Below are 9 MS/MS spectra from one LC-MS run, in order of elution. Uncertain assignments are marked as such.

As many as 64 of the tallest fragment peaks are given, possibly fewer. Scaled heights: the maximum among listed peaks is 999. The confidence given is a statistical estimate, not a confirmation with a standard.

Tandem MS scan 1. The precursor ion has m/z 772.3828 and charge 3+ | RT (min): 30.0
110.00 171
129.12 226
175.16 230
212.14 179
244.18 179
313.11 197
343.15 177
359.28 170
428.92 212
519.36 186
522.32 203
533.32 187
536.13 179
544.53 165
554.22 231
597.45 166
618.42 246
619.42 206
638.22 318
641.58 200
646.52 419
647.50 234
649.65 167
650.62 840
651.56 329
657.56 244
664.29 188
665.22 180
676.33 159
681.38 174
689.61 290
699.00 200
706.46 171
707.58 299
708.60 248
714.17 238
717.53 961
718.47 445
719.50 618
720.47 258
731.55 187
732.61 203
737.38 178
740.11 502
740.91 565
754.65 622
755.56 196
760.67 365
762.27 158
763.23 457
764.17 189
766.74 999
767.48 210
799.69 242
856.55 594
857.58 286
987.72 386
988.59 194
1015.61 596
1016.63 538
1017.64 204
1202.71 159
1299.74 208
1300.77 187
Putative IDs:
#1 RYAAALAPSNPNTMHTVQSER via the M+1 peak [0.95]
Labelled peaks:
175.16  y1
519.36  y4
618.42  y5
719.50  y6
856.55  y7
428.92  y7(2+)
987.72  y8
1202.71  y10
1299.74  y11
650.62  y11(2+)
707.58  y12(2+)
799.69  y14(2+)
646.52  b6
717.53  b7
359.28  b7(2+)
1015.61  b10
641.58  y11-18(2+)
129.12  a1
647.50  b6 isotope
718.47  b7 isotope
720.47  y6 isotope
857.58  y7 isotope
988.59  y8 isotope
1300.77  y11 isotope

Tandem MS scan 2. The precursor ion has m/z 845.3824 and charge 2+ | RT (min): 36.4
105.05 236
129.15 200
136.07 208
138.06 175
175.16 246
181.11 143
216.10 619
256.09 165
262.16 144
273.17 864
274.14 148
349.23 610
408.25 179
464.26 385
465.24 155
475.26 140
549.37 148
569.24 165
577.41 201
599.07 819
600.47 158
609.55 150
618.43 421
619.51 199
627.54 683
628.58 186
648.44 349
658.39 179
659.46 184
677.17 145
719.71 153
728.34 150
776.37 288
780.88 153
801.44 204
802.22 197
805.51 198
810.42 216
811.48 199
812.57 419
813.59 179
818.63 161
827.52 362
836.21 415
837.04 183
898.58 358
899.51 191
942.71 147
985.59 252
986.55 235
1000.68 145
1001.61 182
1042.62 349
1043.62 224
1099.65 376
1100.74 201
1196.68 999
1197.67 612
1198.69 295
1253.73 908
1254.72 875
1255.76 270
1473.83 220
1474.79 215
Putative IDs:
#1 SQGYGPGGSSYALDSSR via the M+1 peak [0.99]
Labelled peaks:
175.16  y1
262.16  y2
349.23  y3
464.26  y4
577.41  y5
648.44  y6
811.48  y7
898.58  y8
985.59  y9
1042.62  y10
1099.65  y11
1196.68  y12
599.07  y12(2+)
1253.73  y13
627.54  y13(2+)
1473.83  y15
801.44  y16(2+)
216.10  b2
273.17  b3
475.26  b5-18
408.25  a4
836.21  parent-18(2+)
136.07  Imm-Y
465.24  y4 isotope
899.51  y8 isotope
1043.62  y10 isotope
1100.74  y11 isotope
1197.67  y12 isotope
1254.72  y13 isotope
1474.79  y15 isotope

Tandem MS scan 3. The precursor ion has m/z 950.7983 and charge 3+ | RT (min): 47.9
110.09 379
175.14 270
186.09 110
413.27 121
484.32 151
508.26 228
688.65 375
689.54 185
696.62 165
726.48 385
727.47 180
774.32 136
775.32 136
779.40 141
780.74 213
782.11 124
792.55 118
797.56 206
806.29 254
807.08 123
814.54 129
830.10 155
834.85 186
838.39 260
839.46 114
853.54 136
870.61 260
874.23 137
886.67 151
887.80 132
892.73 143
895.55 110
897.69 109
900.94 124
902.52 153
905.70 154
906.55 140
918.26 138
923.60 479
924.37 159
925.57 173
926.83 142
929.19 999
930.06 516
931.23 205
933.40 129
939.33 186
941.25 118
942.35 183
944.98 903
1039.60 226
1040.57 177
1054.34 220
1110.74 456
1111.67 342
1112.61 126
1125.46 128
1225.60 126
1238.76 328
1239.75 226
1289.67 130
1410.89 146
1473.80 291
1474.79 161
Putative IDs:
#1 GQVDDM(ox)QRDIDALHQANQTLVATHR via the M+2 peak [0.80]
#2 GQVDDM(ox)QRDIDALHQAN(deam)QTLVATHR via the M+1 peak [0.10]
#3 GQVDDM(ox)QRDIDALHQ(deam)ANQTLVATHR via the M+1 peak [0.10]
Labelled peaks, taking the likeliest candidate:
175.14  y1
413.27  y3
484.32  y4
696.62  y6
797.56  y7
925.57  y8
1039.60  y9
1110.74  y10
1238.76  y11
688.65  y12(2+)
780.74  y14(2+)
838.39  y15(2+)
1225.60  y21(2+)
186.09  b2
1289.67  b11
1473.80  b13
806.29  b14(2+)
905.70  b16(2+)
110.09  Imm-H
1040.57  y9 isotope
1111.67  y10 isotope
1239.75  y11 isotope
1474.79  b13 isotope

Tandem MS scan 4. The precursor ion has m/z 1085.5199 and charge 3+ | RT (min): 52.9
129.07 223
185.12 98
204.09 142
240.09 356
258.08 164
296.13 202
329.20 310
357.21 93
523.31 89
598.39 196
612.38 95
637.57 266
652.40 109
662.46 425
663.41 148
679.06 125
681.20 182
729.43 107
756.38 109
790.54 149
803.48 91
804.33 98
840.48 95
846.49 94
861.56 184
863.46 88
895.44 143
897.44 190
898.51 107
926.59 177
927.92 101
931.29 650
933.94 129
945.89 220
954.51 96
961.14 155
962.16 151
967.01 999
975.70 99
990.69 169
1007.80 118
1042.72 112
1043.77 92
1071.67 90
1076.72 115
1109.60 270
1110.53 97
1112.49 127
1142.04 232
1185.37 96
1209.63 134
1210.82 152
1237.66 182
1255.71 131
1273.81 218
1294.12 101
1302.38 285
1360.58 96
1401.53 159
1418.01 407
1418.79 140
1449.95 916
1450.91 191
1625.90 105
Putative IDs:
#1 LSGVPPTPESGSSGPN(deam)GAGEDSPSVEAKPTM(ox)LGK [0.90]
Labelled peaks:
204.09  y2
662.46  y6
790.54  y7
861.56  y8
990.69  y9
1273.81  y12
637.57  y12(2+)
895.44  y18(2+)
1302.38  y27(2+)
1401.53  y29(2+)
1449.95  y30(2+)
967.01  y30(3+)
258.08  b3
357.21  b4
652.40  b7
1109.60  b12
1071.67  y10-18
1255.71  y12-18
329.20  a4
681.20  y13(2+) or y21-18(3+)
663.41  y6 isotope
1110.53  b12 isotope

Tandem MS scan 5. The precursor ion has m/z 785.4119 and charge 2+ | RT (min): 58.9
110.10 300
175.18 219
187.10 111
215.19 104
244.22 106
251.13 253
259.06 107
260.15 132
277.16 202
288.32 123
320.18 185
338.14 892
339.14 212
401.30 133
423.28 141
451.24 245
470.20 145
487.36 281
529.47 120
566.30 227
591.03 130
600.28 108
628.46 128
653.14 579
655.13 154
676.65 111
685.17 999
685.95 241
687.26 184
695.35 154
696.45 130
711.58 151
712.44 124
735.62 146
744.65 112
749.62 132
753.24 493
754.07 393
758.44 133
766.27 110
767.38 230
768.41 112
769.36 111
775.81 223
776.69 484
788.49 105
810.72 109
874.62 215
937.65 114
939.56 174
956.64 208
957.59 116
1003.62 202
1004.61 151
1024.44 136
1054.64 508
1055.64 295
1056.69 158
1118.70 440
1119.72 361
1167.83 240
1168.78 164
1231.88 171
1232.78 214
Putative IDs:
#1 AEHLDEVM(ox)VQLLR via the M+1 peak [0.99]
Labelled peaks:
175.18  y1
288.32  y2
401.30  y3
529.47  y4
628.46  y5
874.62  y7
1003.62  y8
1118.70  y9
685.17  y11(2+)
749.62  y12(2+)
338.14  b3
451.24  b4
566.30  b5
695.35  b6
758.44  y6-17
320.18  b3-18
423.28  a4
775.81  parent-18(2+)
110.10  Imm-H
1004.61  y8 isotope
1119.72  y9 isotope

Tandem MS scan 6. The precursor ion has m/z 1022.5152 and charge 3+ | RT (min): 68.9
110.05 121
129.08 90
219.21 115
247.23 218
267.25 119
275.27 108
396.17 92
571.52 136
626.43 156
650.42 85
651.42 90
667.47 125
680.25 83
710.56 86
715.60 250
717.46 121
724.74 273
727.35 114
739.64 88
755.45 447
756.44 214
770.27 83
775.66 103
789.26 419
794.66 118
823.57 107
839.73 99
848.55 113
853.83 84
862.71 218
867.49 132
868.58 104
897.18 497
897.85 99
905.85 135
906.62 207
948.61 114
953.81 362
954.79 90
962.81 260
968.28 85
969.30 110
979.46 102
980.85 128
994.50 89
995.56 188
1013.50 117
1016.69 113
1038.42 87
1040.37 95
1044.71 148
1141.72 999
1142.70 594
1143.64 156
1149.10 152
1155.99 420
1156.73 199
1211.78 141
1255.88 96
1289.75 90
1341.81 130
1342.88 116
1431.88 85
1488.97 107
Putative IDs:
#1 VFIEHEPGNSVTHEFSLPPELTEAEKK via the M+1 peak [0.85]
Labelled peaks:
275.27  y2
1044.71  y9
1141.72  y10
571.52  y10(2+)
1341.81  y12
1488.97  y13
1155.99  y21(2+)
247.23  b2
626.43  b5
755.45  b6
724.74  b13(2+)
789.26  b14(2+)
862.71  b15(2+)
962.81  b17(2+)
715.60  b13-18(2+)
897.18  b16-18(2+)
953.81  b17-18(2+)
219.21  a2
995.56  a9
110.05  Imm-H
756.44  b6 isotope
1142.70  y10 isotope
1342.88  y12 isotope

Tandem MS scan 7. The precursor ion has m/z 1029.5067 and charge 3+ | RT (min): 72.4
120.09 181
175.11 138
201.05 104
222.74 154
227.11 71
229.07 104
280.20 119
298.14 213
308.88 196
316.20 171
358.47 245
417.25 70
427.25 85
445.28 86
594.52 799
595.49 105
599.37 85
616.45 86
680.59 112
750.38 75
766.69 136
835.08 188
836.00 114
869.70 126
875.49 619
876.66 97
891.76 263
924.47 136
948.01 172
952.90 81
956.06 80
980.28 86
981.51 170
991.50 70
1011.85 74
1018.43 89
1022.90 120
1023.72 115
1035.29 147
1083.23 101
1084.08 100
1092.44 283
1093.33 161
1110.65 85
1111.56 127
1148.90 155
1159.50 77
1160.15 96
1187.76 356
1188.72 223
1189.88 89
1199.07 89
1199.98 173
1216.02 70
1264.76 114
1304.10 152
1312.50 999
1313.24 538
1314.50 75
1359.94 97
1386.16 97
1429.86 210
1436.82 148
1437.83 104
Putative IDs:
#1 EVSFPETLNSSIIHGDGDPSTFRPQAQR via the M+1 peak [0.70]
#2 EVSFPETLN(deam)SSIIHGDGDPSTFRPQAQR [0.30]
Labelled peaks, taking the likeliest candidate:
175.11  y1
599.37  y5
1187.76  y10
594.52  y10(2+)
1359.94  y12
680.59  y12(2+)
766.69  y14(2+)
835.08  y15(2+)
891.76  y16(2+)
948.01  y17(2+)
991.50  y18(2+)
1035.29  y19(2+)
1148.90  y21(2+)
1199.07  y22(2+)
1312.50  y24(2+)
1386.16  y25(2+)
924.47  y25(3+)
229.07  b2
316.20  b3
298.14  b3-18
445.28  b4-18
201.05  a2
875.49  y24(3+) or a8
1092.44  y20(2+) or b21(2+)
120.09  Imm-F
1188.72  y10 isotope

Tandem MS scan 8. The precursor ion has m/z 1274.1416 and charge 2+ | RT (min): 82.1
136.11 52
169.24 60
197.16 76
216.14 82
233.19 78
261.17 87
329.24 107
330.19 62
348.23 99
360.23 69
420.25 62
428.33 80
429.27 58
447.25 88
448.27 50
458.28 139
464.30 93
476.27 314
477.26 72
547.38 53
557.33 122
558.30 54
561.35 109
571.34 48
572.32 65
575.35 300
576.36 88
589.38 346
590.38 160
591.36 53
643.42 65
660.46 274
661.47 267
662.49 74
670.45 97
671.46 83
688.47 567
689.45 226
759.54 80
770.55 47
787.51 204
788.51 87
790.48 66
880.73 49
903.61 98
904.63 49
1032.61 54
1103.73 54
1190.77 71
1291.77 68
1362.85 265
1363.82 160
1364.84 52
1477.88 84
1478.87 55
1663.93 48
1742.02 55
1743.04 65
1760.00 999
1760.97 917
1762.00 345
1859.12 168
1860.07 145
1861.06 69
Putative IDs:
#1 VPYSQIVPNADATSAELEAGISSAR via the M+1 peak [0.98]
Labelled peaks:
420.25  y4
590.38  y6
661.47  y7
790.48  y8
903.61  y9
1032.61  y10
1103.73  y11
1190.77  y12
1291.77  y13
1362.85  y14
1477.88  y15
1760.00  y18
880.73  y18(2+)
1859.12  y19
197.16  b2
360.23  b3
447.25  b4
575.35  b5
688.47  b6
787.51  b7
572.32  y6-18
643.42  y7-18
1742.02  y18-18
1743.04  y18-17
557.33  b5-18
670.45  b6-18
770.55  b7-17
169.24  a2
547.38  a5
660.46  a6
759.54  a7
136.11  Imm-Y
576.36  b5 isotope
591.36  y6 isotope
662.49  y7 isotope
689.45  b6 isotope
788.51  b7 isotope
904.63  y9 isotope
1363.82  y14 isotope
1478.87  y15 isotope
1760.97  y18 isotope
1860.07  y19 isotope

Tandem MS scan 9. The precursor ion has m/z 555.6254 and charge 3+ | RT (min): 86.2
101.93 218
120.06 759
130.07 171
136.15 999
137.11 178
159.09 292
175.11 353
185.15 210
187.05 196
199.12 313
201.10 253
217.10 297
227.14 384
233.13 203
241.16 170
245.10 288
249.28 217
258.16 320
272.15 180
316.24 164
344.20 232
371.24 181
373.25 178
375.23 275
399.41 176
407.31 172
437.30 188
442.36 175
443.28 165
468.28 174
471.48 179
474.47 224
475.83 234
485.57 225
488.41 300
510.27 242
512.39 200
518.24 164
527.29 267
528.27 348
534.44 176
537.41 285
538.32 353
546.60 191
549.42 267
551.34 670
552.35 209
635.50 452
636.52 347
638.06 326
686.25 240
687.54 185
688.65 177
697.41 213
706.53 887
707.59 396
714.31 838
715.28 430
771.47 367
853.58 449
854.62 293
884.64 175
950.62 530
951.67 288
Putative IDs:
#1 HGIENYPFAFLSLR via the M+1 peak [0.99]
Labelled peaks:
175.11  y1
375.23  y3
488.41  y4
635.50  y5
706.53  y6
853.58  y7
950.62  y8
475.83  y8(2+)
437.30  b4
551.34  b5
714.31  b6
697.41  b6-17
120.06  Imm-F
136.15  Imm-Y
552.35  b5 isotope
707.59  y6 isotope
715.28  b6 isotope
854.62  y7 isotope
951.67  y8 isotope

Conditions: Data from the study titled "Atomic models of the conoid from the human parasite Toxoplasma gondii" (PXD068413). Species of origin: Toxoplasma gondii. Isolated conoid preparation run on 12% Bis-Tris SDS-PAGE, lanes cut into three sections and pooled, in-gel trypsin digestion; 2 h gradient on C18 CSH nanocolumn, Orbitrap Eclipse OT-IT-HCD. Proteolytic enzyme: trypsin. For these measurements the instrument was Orbitrap Eclipse. Fragment m/z values are accurate only to about 0.5.